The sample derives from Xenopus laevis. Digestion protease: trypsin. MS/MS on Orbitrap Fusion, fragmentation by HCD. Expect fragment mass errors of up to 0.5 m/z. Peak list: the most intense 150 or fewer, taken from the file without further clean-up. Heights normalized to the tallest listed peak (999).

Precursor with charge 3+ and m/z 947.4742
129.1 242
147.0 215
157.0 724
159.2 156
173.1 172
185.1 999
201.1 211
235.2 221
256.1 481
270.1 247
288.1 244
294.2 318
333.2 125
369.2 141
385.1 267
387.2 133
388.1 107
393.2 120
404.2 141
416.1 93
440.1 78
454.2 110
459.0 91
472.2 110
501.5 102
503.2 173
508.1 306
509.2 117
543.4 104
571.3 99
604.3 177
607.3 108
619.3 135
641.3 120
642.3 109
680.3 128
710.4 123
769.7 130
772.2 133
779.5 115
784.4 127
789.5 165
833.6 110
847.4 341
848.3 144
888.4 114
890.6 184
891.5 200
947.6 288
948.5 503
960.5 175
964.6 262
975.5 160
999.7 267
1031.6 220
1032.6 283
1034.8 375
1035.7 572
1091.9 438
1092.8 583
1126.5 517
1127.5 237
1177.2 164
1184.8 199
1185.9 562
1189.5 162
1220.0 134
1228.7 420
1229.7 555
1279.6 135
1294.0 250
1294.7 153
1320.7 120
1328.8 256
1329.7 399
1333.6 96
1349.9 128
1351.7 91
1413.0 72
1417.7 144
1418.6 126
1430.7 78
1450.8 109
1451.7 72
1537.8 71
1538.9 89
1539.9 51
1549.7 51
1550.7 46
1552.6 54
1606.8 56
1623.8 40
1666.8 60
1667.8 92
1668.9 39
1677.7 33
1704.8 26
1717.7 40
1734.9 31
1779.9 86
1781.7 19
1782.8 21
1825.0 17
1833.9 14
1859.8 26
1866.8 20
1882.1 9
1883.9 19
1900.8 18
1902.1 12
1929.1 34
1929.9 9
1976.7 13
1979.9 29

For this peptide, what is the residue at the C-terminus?
Lysine, i.e. K.

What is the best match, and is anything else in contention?
ALAESWNAAFLESTAKENQTAVDVFK [99%]

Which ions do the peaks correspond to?
y1 at 147.0 | y2 at 294.2 | y3 at 393.2 | y4 at 508.1 | y5 at 607.3 | y7 at 779.5 | y13 at 1450.8 | y14 at 1537.8 | y14 2+ at 769.7 | y15 at 1666.8 | y16 at 1779.9 | y16 2+ at 890.6 | y18 2+ at 999.7 | y19 2+ at 1034.8 | y20 2+ at 1091.9 | y22 2+ at 1228.7 | y24 2+ at 1328.8 | b2 at 185.1 | b3 at 256.1 | b4 at 385.1 | b5 at 472.2 | b7 at 772.2 | b19 2+ at 1031.6 | y18-H2O at 1979.9 | a2 at 157.0 | b5-H2O or y8 2+ at 454.2 | Imm-W at 159.2 | y4 isotope at 509.2 | y13 isotope at 1451.7